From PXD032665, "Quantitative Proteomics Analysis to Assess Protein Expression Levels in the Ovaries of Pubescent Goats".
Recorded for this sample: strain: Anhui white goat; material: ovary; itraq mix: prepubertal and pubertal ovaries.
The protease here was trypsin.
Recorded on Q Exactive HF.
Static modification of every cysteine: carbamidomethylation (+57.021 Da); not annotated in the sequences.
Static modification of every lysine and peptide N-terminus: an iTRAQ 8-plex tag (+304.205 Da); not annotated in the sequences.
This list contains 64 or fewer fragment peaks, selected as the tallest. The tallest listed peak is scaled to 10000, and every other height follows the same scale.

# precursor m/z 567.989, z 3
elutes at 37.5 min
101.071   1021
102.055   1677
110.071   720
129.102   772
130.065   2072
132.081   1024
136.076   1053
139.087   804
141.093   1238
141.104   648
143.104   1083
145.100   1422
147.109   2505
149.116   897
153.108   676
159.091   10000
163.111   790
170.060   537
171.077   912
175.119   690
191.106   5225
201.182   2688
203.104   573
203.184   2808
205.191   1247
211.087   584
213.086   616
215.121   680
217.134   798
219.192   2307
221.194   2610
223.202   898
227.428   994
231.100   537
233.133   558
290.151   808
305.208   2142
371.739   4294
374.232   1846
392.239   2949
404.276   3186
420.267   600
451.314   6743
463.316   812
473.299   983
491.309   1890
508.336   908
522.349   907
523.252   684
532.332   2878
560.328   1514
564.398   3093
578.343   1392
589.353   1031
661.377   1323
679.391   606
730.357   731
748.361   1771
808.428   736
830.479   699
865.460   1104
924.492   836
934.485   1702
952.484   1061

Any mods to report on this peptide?
Modifications to report: none.

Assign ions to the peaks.
immonium E = 102.055, immonium W = 159.091, whole tag = 305.208, b1+ = 392.239, y1+ = 451.314, a2+ = 463.316, b2-H2O+ = 473.299, b2+ = 491.309, b3-H2O+ = 560.328, y2+ = 564.398, b3+ = 578.343, b4-H2O+ = 661.377, b4+ = 679.391, b5+ = 808.428, b6+ = 865.460, a7+ = 924.492, b7-H2O+ = 934.485, b7+ = 952.484

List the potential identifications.
SVSTEGSWLK
Probability correct: 99%